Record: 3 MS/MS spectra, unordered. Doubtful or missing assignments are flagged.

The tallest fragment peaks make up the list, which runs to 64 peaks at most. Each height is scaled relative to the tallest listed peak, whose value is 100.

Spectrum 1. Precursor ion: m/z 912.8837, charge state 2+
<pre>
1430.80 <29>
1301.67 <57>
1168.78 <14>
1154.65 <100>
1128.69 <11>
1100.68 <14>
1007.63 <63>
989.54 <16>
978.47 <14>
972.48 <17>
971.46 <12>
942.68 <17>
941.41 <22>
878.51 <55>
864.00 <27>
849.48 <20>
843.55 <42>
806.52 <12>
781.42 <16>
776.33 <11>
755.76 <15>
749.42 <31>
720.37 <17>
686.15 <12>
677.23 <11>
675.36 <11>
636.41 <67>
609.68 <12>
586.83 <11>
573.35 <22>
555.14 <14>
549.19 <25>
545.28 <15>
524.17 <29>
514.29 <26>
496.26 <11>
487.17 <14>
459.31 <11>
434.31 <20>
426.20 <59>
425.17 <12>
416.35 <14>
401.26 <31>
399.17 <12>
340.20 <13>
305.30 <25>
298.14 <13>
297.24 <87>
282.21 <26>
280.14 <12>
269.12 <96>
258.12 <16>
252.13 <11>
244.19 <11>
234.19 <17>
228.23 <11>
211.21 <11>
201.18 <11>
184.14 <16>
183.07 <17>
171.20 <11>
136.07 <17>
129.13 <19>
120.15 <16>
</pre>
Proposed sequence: NS[Phospho]IEFFEEISDEASK (confidence 99%)
Modifications: phosphorylation on S2 | Molecular formula: C76H114N17O33P | Precursor error: +1.4 ppm | Cleavages seen: 11 of 14
Marked peaks: {"1154.65": "y10", "297.24": "b3-H3PO4", "636.41": "y6", "1007.63": "y9", "426.20": "b4-H3PO4", "1301.67": "y11", "878.51": "y8", "749.42": "y7", "524.17": "b4", "1430.80": "y12", "864.00": "prec-H3PO4(2+)", "282.21": "b2", "305.30": "y3", "573.35": "b5-H3PO4", "849.48": "b7-H3PO4", "434.31": "y4", "129.13": "y1-H2O", "234.19": "y2", "720.37": "b6-H3PO4", "989.54": "y9-H2O", "120.15": "immonium F", "416.35": "y4-H2O", "978.47": "b8-H3PO4", "496.26": "a4"}

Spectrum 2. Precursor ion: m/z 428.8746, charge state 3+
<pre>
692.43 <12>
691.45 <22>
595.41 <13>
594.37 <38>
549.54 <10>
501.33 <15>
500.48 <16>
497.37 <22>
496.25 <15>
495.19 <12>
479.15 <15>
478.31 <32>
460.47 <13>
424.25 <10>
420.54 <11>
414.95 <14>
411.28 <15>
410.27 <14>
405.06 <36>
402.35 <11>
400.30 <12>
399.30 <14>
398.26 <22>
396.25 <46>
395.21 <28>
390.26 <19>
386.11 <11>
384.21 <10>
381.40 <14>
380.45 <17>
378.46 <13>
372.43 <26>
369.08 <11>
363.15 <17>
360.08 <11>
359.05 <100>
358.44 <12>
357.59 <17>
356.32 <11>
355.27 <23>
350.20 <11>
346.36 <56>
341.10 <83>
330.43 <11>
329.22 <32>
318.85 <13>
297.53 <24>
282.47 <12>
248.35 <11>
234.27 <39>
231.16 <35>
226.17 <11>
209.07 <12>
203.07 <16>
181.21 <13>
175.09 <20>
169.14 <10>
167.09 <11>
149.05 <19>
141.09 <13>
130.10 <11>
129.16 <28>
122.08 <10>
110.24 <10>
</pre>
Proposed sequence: TEKHPPVS[Phospho]PGR (confidence 99%)
Modifications: phosphorylation on S8 | Molecular formula: C52H86N17O19P | Precursor error: -0.3 ppm | Cleavages seen: 4 of 10
Marked peaks: {"359.05": "b3", "341.10": "b3-H2O", "396.25": "prec-H3PO4(3+)", "231.16": "b2", "478.31": "b9-H3PO4(2+) or b4-H2O", "329.22": "y3", "398.26": "y4-H3PO4", "175.09": "y1", "203.07": "a2", "496.25": "y4 or b4", "360.08": "b3 13C", "110.24": "immonium H"}

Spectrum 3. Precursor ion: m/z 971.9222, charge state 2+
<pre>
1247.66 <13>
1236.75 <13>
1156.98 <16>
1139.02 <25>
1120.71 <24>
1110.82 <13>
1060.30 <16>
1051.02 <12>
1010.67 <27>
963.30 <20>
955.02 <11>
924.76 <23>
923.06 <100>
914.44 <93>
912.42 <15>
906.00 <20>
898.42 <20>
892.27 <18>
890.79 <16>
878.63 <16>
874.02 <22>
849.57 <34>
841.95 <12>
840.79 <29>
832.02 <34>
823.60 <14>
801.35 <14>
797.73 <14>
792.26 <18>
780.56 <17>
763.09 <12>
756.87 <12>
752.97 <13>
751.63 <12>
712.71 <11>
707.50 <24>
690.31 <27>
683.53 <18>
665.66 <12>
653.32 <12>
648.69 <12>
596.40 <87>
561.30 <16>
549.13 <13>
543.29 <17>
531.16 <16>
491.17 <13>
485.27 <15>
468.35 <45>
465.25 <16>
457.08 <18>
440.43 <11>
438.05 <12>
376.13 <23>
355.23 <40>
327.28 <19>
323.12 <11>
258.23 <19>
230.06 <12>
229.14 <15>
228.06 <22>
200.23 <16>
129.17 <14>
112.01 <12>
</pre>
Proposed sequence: RVVLKS[Phospho]DTEQSEDNNE (confidence 50%); or RVVLKSDT[Phospho]EQSEDNNE (confidence 30%); or RVVLKSDTEQS[Phospho]EDNNE (confidence 20%)
Too few site-determining ions to place the modification firmly.
Marked peaks under the best match: {"923.06": "prec-H3PO4(2+)", "596.40": "b5", "468.35": "b4", "355.23": "b3", "849.57": "b15-H3PO4(2+)", "376.13": "y3", "327.28": "a3", "780.56": "b7-H3PO4", "129.17": "a1", "491.17": "y4"}

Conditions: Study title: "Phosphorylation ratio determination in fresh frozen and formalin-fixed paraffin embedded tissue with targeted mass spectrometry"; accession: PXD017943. This sample is of Homo sapiens origin. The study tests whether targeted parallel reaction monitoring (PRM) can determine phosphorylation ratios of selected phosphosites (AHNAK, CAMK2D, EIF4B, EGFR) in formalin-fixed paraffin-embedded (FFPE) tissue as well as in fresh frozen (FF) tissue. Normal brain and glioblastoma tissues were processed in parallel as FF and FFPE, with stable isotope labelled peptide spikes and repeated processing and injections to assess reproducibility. The peptides were measured on Orbitrap Fusion Lumos. Fragments were measured at unit resolution, so match them within 0.5 m/z.